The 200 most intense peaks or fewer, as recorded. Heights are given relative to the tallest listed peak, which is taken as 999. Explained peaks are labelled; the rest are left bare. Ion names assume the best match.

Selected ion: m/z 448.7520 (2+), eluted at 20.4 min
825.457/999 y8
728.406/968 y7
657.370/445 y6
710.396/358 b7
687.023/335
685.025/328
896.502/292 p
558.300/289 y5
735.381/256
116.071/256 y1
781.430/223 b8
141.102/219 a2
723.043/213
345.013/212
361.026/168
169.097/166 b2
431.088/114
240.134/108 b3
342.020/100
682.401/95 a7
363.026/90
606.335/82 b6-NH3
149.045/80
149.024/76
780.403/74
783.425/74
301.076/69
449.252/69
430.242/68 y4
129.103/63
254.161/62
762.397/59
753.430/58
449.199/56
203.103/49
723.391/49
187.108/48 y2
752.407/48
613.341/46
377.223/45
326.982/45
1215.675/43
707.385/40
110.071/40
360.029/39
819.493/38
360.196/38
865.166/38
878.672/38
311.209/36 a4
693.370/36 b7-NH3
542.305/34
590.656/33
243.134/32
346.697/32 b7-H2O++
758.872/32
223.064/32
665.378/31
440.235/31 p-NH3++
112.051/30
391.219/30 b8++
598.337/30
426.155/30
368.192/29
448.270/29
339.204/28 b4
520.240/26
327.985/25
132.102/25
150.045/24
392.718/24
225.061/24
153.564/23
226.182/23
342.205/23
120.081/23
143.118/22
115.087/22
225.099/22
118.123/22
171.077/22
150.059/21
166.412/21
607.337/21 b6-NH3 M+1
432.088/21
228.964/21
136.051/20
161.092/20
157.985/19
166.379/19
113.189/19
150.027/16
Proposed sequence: APAVQRSAP
Confidence: 0.99
Formula: C38H65N13O12; Calculated monoisotopic mass: 895.4876 Da; Intensity explained: 54%; Backbone bonds with an ion: 7 of 8; Protein: Nuclear receptor-interacting protein 1 (NRIP1, P48552); Position in protein: 785-793; Stretches of unproven order: R6-S7

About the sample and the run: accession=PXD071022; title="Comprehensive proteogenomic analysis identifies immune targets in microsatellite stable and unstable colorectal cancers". Sample from Homo sapiens. Recorded for this sample: material: primary tumor tissue (colon); clinical group: colorectal adenocarcinoma; extract: HLA class I peptides (W6/32 immunoprecipitation). Digestion enzyme: none used. For these measurements the instrument was Orbitrap Ascend.